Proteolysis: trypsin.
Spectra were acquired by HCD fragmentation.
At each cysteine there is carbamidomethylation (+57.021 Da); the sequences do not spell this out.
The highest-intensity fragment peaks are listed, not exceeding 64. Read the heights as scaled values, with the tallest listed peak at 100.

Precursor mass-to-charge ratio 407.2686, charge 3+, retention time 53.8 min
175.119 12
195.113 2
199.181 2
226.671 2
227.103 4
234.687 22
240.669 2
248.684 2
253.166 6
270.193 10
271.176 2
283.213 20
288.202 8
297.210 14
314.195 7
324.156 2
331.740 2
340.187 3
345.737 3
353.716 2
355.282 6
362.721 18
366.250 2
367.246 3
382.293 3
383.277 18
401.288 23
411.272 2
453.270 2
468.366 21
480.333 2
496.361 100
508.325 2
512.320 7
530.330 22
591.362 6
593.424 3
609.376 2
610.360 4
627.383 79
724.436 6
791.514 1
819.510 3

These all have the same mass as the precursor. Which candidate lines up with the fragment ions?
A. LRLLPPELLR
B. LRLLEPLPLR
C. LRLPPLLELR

A, i.e. LRLLPPELLR. b and y ions matched to peaks: 15 for A, 8 for B and 8 for C.

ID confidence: 0.99
Peaks accounted for: y1 = 175.119 | int(PP) = 195.113 | int(PE) = 227.103 | b4(2+) = 248.684 | b2-NH3 = 253.166 | b2 = 270.193 | y2-NH3 = 271.176 | y2 = 288.202 | b5(2+) = 297.210 | y5(2+) = 314.195 | int(PPE) = 324.156 | int(PEL) = 340.187 | b6(2+) = 345.737 | y6-H2O(2+) = 353.716 | a3 = 355.282 | y6(2+) = 362.721 | b3-NH3 = 366.250 | b3 = 383.277 | y3 = 401.288 | int(PELL) = 453.270 | a4 = 468.366 | int(RLLP) = 480.333 | b4 = 496.361 | y4-H2O = 512.320 | y4 = 530.330 | y5-H2O = 609.376 | y5-NH3 = 610.360 | y5 = 627.383 | y6 = 724.436 | a7 = 791.514 | b7 = 819.510